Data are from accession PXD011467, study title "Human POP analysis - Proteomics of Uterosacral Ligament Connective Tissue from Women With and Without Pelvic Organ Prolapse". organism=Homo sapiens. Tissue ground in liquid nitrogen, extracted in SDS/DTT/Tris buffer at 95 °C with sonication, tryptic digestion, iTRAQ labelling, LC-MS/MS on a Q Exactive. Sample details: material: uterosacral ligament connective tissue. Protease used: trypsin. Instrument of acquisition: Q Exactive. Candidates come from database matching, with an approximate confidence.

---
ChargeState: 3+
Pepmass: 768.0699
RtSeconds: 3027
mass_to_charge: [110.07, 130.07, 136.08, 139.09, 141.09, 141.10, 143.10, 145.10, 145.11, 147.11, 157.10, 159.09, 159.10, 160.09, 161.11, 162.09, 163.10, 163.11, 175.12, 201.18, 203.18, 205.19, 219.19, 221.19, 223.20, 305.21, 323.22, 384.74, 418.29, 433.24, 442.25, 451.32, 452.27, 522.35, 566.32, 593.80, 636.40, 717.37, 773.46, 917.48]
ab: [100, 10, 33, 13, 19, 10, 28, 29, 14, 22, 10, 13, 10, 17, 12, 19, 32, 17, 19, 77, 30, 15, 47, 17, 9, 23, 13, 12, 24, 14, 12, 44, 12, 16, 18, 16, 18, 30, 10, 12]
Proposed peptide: [iTRAQ8plex]-FNW[Oxidation]YVDGVEVHNAK[iTRAQ8plex]
Chance of being right: 0.35
Precursor neutral mass: 2301.188 Da
Identified fragments:
- y1 +K[iTRAQ8plex], 451.32
- y2 +A, 522.35
- y3 +N, 636.40
- y4 +H, 773.46
- b2 +[iTRAQ8plex]-FN, 566.32
- Imm-H, 110.07
- Imm-Y, 136.08
- Imm-W, 159.09